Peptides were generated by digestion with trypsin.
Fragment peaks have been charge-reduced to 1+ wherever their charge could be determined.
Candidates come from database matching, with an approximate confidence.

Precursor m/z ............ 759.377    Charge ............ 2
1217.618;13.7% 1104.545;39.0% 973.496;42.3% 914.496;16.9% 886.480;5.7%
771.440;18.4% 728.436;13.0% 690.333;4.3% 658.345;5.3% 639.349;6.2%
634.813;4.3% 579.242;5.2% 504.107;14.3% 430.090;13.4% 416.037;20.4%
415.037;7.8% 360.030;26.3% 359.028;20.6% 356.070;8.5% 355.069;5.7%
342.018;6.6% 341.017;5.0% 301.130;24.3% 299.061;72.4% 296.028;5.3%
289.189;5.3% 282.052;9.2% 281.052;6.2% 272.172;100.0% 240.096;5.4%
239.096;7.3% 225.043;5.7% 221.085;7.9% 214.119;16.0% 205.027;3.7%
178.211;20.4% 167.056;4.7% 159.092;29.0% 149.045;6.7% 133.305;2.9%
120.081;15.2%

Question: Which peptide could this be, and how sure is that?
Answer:
1) GGWIMSDLAISDPR - 99%

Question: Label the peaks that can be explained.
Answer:
159.09,imm. W
272.17,y2
301.13,b3
658.35,y6
771.44,y7
886.48,y8
973.50,y9
1104.55,y10
1217.62,y11